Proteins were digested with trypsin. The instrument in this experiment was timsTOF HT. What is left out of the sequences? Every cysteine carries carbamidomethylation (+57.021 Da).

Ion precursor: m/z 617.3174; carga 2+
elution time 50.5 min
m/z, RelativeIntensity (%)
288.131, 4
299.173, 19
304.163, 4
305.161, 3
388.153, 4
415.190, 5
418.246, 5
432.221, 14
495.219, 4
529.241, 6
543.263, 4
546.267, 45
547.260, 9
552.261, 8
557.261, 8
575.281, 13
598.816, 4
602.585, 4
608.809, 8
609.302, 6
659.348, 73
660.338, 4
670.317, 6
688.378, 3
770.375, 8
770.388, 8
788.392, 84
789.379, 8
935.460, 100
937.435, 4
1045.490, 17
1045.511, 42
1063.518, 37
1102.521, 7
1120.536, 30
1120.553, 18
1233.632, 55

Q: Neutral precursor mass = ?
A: The value is 1232.620 Da, the product of (m/z − 1.00728) and 2.

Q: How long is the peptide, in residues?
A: It has 10 residues.

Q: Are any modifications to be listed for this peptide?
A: None to report.

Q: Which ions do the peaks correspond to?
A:
y2	304.16
y3	432.22
y4	546.27
y5	659.35
y6	788.39
y7	935.46
y8	1063.52
y9	1120.54
b3	299.17
b5	575.28
y3-NH3	415.19
y4-NH3	529.24
y6-H2O	770.38
y8-H2O	1045.51
y9-H2O	1102.52
y9-NH3++	552.26
p-NH3++	608.81
p	1233.63

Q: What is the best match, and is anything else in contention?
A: LGQFELNQER
Confidence in the match: confident, 99%

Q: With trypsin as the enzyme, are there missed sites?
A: None were missed.

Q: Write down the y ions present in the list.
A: y2, y3, y4, y5, y6, y7, y8 and y9.

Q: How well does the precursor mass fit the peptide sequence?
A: Error +4.3 ppm vs. calculated m/z 617.3148.